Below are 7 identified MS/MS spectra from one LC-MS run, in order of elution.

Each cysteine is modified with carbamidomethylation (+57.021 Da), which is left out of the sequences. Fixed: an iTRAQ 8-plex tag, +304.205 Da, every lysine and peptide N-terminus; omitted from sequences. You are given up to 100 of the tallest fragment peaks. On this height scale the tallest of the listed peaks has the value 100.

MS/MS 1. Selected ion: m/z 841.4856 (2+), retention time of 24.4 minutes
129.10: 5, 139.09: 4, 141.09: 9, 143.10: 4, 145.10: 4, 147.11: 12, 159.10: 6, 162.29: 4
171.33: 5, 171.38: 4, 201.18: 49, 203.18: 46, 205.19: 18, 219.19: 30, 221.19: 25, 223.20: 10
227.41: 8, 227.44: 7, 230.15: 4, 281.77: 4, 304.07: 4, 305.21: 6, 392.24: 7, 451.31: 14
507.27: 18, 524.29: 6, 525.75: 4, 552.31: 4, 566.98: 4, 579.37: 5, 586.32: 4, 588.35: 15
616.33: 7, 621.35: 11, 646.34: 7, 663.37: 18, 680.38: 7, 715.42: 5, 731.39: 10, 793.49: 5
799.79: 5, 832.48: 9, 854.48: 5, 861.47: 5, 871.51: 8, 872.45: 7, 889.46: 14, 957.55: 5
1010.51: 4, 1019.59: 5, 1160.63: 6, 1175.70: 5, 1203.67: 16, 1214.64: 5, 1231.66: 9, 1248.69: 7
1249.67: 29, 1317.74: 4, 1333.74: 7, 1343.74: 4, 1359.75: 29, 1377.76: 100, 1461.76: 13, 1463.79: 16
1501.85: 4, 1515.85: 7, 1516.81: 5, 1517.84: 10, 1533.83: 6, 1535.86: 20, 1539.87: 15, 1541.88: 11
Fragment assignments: 451.31 [y1+] | 579.37 [y3+] | 1019.59 [y7+] | 1175.70 [y8+] | 588.35 [y8++] | 392.24 [b1+] | 507.27 [b2+] | 663.37 [b3+] | 889.46 [b5+] | 552.31 [b7++] | 1160.63 [b8+] | 1231.66 [b9+] | 616.33 [b9++] | 646.34 [b3-NH3+] | 872.45 [b5-NH3+] | 1214.64 [b9-NH3+] | 861.47 [a5+] | 832.48 [precursor-H2O++] | 305.21 [tag ion]
Shortlist:
#1 SDRPELTGAK (near certain)
Modified residues: only the fixed ones | Monoisotopic mass: 1680.9620 Da | Observed mass: 1680.957 Da

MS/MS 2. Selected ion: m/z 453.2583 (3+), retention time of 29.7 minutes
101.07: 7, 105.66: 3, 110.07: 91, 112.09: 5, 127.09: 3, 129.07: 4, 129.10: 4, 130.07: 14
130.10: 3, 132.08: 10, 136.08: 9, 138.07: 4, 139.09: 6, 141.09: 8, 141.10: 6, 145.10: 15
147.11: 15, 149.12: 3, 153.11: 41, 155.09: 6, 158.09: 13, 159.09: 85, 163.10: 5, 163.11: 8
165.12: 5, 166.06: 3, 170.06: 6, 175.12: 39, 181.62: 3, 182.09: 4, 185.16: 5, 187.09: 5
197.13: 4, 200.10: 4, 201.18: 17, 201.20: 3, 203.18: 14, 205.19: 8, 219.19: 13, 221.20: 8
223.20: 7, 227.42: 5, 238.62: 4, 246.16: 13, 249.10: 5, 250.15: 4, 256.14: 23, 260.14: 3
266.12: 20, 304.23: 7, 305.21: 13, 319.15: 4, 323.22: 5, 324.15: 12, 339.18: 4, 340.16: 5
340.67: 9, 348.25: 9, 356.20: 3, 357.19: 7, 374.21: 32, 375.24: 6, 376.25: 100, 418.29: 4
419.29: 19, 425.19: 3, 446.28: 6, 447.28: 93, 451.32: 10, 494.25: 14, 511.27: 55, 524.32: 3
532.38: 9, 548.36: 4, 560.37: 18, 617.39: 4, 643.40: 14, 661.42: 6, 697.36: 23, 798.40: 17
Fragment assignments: 175.12 [y1+] | 246.16 [y2+] | 374.21 [y3+] | 511.27 [y4+] | 256.14 [y4++] | 697.36 [y5+] | 798.40 [y6+] | 376.25 [b1+] | 447.28 [b2+] | 560.37 [b3+] | 661.42 [b4+] | 158.09 [y1-NH3+] | 356.20 [y3-H2O+] | 357.19 [y3-NH3+] | 494.25 [y4-NH3+] | 340.67 [y5-NH3++] | 419.29 [a2+] | 532.38 [a3+] | 200.10 [internal-QA] | 266.12 [internal-HQ] | 324.15 [internal-WH] | 425.19 [internal-TWH] | 101.07 [Imm-Q] | 110.07 [Imm-H] | 112.09 [Imm-R-NH3] | 159.09 [Imm-W] | 305.21 [tag ion]
Shortlist:
#1 AALTWHQAR (near certain)
Modified residues: only the fixed ones | Monoisotopic mass: 1356.7569 Da | Observed mass: 1356.753 Da

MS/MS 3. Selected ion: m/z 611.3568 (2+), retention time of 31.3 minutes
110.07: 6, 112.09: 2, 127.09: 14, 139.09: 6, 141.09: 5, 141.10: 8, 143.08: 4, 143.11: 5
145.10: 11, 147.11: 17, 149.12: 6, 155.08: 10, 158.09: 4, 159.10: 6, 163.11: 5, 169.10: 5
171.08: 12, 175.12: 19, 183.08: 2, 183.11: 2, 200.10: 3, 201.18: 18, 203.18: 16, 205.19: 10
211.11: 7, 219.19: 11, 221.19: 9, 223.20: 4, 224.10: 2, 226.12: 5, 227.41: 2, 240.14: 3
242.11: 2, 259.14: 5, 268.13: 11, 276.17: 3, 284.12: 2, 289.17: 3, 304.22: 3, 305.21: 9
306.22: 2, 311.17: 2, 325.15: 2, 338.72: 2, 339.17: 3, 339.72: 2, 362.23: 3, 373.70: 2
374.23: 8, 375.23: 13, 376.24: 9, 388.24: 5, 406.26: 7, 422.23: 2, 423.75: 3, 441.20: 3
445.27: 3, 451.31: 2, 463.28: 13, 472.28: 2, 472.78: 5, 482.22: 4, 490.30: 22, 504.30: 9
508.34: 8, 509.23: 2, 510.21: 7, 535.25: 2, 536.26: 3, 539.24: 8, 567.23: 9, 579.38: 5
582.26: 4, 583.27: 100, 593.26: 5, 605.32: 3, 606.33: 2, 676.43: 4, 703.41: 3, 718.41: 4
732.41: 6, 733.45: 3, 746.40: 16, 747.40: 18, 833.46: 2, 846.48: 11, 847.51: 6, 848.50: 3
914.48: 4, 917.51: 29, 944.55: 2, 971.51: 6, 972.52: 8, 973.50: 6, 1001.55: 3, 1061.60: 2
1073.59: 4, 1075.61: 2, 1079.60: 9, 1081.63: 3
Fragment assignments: 175.12 [y1+] | 276.17 [y2+] | 490.30 [y4+] | 605.32 [y5+] | 718.41 [y6+] | 846.48 [y7+] | 376.24 [b1+] | 504.30 [b2+] | 732.41 [b4+] | 833.46 [b5+] | 158.09 [y1-NH3+] | 259.14 [y2-NH3+] | 472.28 [y4-H2O+] | 112.09 [Imm-R-NH3]
Shortlist:
#1 AQIDTLTR (very likely)
Modified residues: only the fixed ones | Monoisotopic mass: 1220.7032 Da | Observed mass: 1220.699 Da

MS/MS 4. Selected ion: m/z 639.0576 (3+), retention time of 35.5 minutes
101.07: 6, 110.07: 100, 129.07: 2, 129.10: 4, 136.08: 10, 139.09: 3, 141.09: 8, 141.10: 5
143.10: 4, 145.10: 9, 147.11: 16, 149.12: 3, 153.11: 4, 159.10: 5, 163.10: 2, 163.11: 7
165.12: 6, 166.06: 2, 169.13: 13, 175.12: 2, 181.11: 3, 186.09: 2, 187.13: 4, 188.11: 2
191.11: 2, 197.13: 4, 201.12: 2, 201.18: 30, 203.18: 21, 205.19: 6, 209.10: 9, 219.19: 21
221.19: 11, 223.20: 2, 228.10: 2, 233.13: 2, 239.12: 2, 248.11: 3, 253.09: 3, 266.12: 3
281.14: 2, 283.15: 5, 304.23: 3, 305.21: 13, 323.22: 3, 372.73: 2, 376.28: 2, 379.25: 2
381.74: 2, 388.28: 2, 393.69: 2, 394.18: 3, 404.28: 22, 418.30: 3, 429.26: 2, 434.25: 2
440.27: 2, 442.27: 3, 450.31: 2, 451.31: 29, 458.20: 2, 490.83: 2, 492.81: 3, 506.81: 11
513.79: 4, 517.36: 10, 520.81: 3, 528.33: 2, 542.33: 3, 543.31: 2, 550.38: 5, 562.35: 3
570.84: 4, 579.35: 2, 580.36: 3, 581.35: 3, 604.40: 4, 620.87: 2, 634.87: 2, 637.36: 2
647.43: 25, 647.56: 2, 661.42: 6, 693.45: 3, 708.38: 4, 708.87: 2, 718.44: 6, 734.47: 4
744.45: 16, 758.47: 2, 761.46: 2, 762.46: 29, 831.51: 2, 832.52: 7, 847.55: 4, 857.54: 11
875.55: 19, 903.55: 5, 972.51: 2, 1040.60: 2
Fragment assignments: 451.31 [y1+] | 550.38 [y2+] | 647.43 [y3+] | 832.52 [y5+] | 903.55 [y6+] | 1040.60 [y7+] | 520.81 [y7++] | 404.28 [b1+] | 517.36 [b2+] | 604.40 [b3+] | 661.42 [b4+] | 762.46 [b5+] | 875.55 [b6+] | 506.81 [b7++] | 542.33 [b8++] | 570.84 [b9++] | 634.87 [b10++] | 758.47 [y4-NH3+] | 744.45 [b5-H2O+] | 857.54 [b6-H2O+] | 376.28 [a1+] | 734.47 [a5+] | 847.55 [a6+] | 129.07 [internal-AG] | 169.13 [internal-PV-CO] | 181.11 [internal-HA-CO] | 186.09 [internal-GQ] | 197.13 [internal-PV] | 209.10 [internal-HA] | 266.12 [internal-HAG] | 394.18 [internal-HAGQ] | 101.07 [Imm-Q] | 110.07 [Imm-H] | 305.21 [tag ion]
Shortlist:
#1 VLSGTIHAGQPVK (near certain)
Modified residues: only the fixed ones | Monoisotopic mass: 1914.1512 Da | Observed mass: 1914.151 Da

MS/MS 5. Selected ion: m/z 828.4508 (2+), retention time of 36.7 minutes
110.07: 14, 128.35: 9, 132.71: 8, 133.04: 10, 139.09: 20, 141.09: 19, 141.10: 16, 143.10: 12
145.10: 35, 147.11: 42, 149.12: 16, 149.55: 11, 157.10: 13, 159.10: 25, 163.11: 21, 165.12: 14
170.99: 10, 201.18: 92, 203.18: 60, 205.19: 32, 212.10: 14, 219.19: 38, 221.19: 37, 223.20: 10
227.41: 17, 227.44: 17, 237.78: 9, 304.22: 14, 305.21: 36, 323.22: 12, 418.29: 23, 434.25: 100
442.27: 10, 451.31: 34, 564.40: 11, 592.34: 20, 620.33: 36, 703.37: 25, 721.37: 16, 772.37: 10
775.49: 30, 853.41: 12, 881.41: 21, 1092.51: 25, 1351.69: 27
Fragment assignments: 451.31 [y1+] | 564.40 [y2+] | 775.49 [y4+] | 434.25 [b1+] | 620.33 [b2+] | 721.37 [b3+] | 881.41 [b4+] | 1092.51 [b6+] | 703.37 [b3-H2O+] | 592.34 [a2+] | 853.41 [a4+] | 133.04 [Imm-C(cam)] | 305.21 [tag ion]
Shortlist:
#1 EWTCPNLK (near certain)
Modified residues: only the fixed ones | Monoisotopic mass: 1654.8962 Da | Observed mass: 1654.887 Da

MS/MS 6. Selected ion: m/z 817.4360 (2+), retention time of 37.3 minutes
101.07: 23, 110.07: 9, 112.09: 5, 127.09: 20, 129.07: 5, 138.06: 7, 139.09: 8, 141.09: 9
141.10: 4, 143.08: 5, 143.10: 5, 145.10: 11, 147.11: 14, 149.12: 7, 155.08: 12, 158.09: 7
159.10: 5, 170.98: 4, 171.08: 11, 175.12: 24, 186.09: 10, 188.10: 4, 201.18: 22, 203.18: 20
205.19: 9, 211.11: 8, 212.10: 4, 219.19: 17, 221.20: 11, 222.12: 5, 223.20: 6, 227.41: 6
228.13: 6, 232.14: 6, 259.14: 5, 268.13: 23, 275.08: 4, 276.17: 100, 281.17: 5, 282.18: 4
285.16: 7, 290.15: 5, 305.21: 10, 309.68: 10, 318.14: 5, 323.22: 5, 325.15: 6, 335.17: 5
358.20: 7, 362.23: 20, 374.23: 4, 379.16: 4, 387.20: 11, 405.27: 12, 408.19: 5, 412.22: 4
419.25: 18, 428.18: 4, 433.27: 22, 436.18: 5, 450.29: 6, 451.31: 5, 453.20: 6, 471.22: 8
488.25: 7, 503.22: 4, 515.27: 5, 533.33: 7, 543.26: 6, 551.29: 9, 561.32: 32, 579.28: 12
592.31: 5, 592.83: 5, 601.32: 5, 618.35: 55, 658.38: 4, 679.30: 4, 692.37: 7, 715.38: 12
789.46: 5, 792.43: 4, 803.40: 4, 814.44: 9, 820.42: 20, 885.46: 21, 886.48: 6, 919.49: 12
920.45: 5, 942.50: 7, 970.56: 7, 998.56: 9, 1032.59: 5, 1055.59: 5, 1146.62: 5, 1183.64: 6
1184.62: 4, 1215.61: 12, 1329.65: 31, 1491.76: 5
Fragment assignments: 175.12 [y1+] | 276.17 [y2+] | 488.25 [y4+] | 715.38 [y6+] | 814.44 [y7+] | 942.50 [y8+] | 1055.59 [y9+] | 1215.61 [y10+] | 419.25 [b1+] | 579.28 [b2+] | 692.37 [b3+] | 820.42 [b4+] | 919.49 [b5+] | 1032.59 [b6+] | 1146.62 [b7+] | 158.09 [y1-NH3+] | 259.14 [y2-NH3+] | 471.22 [y4-NH3+] | 803.40 [b4-NH3+] | 551.29 [a2+] | 101.07 [Imm-Q] | 112.09 [Imm-R-NH3] | 305.21 [tag ion]
Shortlist:
#1 NCLQVLNPDTR (near certain)
Modified residues: only the fixed ones | Monoisotopic mass: 1632.8560 Da | Observed mass: 1632.857 Da

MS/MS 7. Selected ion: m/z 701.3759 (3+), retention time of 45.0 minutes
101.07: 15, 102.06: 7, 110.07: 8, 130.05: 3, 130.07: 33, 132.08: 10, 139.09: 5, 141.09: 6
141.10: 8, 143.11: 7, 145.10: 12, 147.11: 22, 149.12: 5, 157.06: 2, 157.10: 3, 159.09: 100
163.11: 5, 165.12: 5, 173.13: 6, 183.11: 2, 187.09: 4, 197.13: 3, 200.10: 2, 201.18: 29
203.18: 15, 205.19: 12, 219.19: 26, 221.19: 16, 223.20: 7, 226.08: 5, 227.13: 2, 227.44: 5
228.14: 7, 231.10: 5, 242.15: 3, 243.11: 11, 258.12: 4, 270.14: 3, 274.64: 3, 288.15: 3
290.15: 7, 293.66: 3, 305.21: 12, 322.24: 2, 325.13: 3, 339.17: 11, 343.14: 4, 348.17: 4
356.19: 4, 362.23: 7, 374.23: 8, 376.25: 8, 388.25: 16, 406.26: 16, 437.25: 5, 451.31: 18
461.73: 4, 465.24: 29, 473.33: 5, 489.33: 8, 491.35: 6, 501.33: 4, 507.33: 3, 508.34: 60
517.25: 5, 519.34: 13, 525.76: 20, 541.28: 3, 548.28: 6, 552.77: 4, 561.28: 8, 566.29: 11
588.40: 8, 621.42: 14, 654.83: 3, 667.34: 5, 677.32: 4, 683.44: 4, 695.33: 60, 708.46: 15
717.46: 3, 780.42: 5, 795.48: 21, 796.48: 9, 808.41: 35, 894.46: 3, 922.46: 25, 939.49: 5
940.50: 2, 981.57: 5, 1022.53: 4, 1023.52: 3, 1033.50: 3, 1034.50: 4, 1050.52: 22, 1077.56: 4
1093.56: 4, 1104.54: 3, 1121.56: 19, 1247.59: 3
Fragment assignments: 451.31 [y1+] | 508.34 [y2+] | 621.42 [y3+] | 708.46 [y4+] | 795.48 [y5+] | 981.57 [y6+] | 465.24 [b1+] | 566.29 [b2+] | 695.33 [b3+] | 808.41 [b4+] | 922.46 [b5+] | 1050.52 [b6+] | 1121.56 [b7+] | 548.28 [b2-H2O+] | 677.32 [b3-H2O+] | 1033.50 [b6-NH3+] | 1104.54 [b7-NH3+] | 437.25 [a1+] | 667.34 [a3+] | 780.42 [a4+] | 1093.56 [a7+] | 200.10 [internal-QA] | 228.14 [internal-LN] | 231.10 [internal-TE] | 243.11 [internal-NQ] | 258.12 [internal-AW] | 356.19 [internal-LNQ] | 101.07 [Imm-Q] | 102.06 [Imm-E] | 159.09 [Imm-W] | 305.21 [tag ion]
Shortlist:
#1 CTELNQAWSSLGK (near certain)
Modified residues: only the fixed ones | Monoisotopic mass: 2101.1087 Da | Observed mass: 2101.106 Da

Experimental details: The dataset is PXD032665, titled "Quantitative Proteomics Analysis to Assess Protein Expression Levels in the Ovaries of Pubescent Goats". The sample was taken from Capra hircus. The digestion used trypsin. What were the spectra measured on? Q Exactive HF.